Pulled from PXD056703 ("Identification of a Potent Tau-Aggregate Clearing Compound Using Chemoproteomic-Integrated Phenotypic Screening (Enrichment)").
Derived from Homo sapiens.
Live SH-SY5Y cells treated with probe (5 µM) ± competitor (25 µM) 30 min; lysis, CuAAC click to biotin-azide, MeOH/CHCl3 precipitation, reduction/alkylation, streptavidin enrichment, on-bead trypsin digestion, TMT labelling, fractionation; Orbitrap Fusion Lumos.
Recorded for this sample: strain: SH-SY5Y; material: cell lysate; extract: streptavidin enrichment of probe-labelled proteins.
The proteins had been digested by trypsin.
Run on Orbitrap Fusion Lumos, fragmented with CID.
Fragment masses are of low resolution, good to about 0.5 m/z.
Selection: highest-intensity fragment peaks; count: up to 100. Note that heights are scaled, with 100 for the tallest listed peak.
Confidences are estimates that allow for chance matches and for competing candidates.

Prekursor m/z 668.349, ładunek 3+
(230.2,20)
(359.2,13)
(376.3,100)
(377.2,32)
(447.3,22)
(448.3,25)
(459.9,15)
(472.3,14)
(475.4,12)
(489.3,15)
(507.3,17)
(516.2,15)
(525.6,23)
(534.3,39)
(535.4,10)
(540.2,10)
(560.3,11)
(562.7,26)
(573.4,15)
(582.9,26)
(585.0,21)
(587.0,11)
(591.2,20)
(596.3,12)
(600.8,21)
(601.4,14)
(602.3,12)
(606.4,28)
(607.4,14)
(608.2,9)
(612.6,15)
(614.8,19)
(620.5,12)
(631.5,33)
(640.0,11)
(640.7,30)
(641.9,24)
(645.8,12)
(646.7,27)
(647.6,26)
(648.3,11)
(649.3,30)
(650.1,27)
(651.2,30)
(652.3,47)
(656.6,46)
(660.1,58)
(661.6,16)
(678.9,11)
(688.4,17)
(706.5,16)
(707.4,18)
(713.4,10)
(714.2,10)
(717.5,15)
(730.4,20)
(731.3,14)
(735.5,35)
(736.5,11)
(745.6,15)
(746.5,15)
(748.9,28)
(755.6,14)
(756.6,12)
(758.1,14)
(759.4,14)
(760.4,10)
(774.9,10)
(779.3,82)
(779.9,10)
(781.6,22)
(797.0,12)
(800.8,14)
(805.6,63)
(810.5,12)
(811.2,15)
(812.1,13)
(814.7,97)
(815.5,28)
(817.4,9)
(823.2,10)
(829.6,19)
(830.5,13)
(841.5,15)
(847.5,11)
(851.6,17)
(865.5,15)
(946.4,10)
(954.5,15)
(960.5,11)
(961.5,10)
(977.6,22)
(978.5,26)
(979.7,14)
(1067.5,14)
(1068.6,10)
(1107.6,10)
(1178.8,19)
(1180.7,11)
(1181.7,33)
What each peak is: y1 +K[TMT6plex] (376.3), y2 +A (447.3), y3 +S (534.3), y5 +GD (706.5), b7 (841.5), b8 +I (954.5), b9 +L (1067.5), b10^2 +T (585.0), b13^2 +EGD (735.5), b14^2 +S (779.3), b15^2 +A (814.7), b15-H2O^2 (805.6), y4 or b11^2 (649.3), y1+i (377.2), y3+i (535.4), b9+i (1068.6)
Top hit: HSLEC[Carbamidomethyl]TLILTEGDSAK[TMT6plex]
Estimated confidence: 0.99
Competing matches: nothing close
Modified residues: carbamidomethylation on C5 and a TMT 6/10/11-plex tag on K16 | Backbone bonds with an ion: 8 of 15 | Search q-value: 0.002 | Protein match: DNA topoisomerase 2-beta (TOP2B, Q02880) | Position in protein: 472-487 | Taxon: Homo sapiens | Residues the ladder does not order: H1-L7, G12-D13